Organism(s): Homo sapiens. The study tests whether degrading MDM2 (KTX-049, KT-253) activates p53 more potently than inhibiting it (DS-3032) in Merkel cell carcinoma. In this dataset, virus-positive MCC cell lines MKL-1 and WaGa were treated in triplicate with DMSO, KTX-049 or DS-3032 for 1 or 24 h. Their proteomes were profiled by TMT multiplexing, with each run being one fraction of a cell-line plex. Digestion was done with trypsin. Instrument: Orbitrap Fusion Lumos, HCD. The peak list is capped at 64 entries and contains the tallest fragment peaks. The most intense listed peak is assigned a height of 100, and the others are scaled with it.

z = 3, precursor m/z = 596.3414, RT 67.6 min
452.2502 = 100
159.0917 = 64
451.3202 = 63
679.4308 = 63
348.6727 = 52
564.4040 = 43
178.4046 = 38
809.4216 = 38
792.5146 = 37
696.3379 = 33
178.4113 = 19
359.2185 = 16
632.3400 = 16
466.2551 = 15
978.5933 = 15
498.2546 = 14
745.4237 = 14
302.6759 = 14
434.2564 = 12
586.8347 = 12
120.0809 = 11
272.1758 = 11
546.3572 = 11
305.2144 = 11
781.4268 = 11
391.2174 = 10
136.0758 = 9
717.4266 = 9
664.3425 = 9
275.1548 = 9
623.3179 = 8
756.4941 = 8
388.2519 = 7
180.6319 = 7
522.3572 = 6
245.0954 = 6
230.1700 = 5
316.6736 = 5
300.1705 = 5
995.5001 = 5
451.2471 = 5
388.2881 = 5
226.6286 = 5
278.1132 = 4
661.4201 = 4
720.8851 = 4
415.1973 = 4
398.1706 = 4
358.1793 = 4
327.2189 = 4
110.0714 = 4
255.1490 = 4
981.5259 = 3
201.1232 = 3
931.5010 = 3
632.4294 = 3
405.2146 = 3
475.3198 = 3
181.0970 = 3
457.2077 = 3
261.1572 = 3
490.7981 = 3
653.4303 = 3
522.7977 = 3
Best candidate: [+304.2071]-M[+15.9949]PM[+15.9949]IWLDLK[+304.2071] - 99%
Modifications: a TMTpro tag on the N-terminus, oxidation on M1, oxidation on M3 and a TMTpro tag on K9
Formula: C70[13C]14H137N13[15N]4O20S2
Monoisotopic mass: 1786.0018 Da
Bond coverage: 7 of 8
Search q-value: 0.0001
Measured neutral mass: 1786.002 Da
Explained peaks:
452.2502 = 100 = b1
159.0917 = 64 = Imm-W
451.3202 = 63 = y1
679.4308 = 63 = y3
348.6727 = 52 = ?
564.4040 = 43 = y2
178.4046 = 38 = ?
809.4216 = 38 = b4
792.5146 = 37 = y4
696.3379 = 33 = b3
178.4113 = 19 = ?
359.2185 = 16 = ?
632.3400 = 16 = b3-CH4SO
466.2551 = 15 = ?
978.5933 = 15 = y5
498.2546 = 14 = ?
745.4237 = 14 = b4-CH4SO
302.6759 = 14 = ?
434.2564 = 12 = ?
586.8347 = 12 = ?
120.0809 = 11 = ?
272.1758 = 11 = internal IW-CO
546.3572 = 11 = ?
305.2144 = 11 = cleaved tag
781.4268 = 11 = a4
391.2174 = 10 = ?
136.0758 = 9 = ?
717.4266 = 9 = ?
664.3425 = 9 = ?
275.1548 = 9 = ?
623.3179 = 8 = ?
756.4941 = 8 = ?
388.2519 = 7 = y4-NH3^2
180.6319 = 7 = ?
522.3572 = 6 = ?
245.0954 = 6 = internal PM[+15.9949]
230.1700 = 5 = ?
316.6736 = 5 = ?
300.1705 = 5 = internal IW
995.5001 = 5 = b5
451.2471 = 5 = ?
388.2881 = 5 = ?
226.6286 = 5 = ?
278.1132 = 4 = ?
661.4201 = 4 = y3-H2O
720.8851 = 4 = ?
415.1973 = 4 = internal WLD
398.1706 = 4 = ?
358.1793 = 4 = internal PM[+15.9949]I
327.2189 = 4 = ?
110.0714 = 4 = ?
255.1490 = 4 = ?
981.5259 = 3 = ?
201.1232 = 3 = ?
931.5010 = 3 = b5-CH4SO
632.4294 = 3 = ?
405.2146 = 3 = ?
475.3198 = 3 = ?
181.0970 = 3 = ?
457.2077 = 3 = ?
261.1572 = 3 = ?
490.7981 = 3 = ?
653.4303 = 3 = ?
522.7977 = 3 = ?